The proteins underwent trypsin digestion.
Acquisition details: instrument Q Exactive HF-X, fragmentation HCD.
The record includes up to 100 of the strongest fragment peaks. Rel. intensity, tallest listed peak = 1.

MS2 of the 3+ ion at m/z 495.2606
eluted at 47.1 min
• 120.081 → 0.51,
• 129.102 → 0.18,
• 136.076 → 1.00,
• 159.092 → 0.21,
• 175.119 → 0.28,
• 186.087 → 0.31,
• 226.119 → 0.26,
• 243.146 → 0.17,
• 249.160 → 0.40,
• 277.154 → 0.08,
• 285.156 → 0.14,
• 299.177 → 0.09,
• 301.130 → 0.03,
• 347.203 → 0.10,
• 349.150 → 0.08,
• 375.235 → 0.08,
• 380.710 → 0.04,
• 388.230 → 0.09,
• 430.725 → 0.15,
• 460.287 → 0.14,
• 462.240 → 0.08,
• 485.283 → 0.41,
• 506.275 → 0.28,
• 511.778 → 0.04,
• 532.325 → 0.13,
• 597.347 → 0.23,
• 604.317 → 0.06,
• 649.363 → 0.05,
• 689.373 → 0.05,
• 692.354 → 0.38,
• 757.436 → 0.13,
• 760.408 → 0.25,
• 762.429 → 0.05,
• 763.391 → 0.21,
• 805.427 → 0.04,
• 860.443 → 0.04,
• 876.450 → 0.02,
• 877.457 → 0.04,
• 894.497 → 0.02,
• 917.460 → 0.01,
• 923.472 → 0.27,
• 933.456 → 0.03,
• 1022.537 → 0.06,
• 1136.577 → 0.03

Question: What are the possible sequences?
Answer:
  LYANVYYHITAR (99%)

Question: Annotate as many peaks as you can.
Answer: Imm-Y (136.076), y1 (175.119), int(AN) (186.087), a2 (249.160), b2 (277.154), int(ANV) (285.156), y5^2+ (299.177), int(YH) (301.130), y3 (347.203), int(YAN) (349.150), y6^2+ (380.710), y4 (460.287), b4 (462.240), y8^2+ (511.778), y5 (597.347), y10^2+ (604.317), y6 (760.408), y7 (923.472), y8 (1022.537), y9 (1136.577)
Likely also present: AGPAWMVTR, charge 2, m/z 494.76; its peaks: b3 (226.119), y3 (375.235), y4 (506.275), y5 (692.354), y6 (763.391), y7 (860.443), y8 (917.460)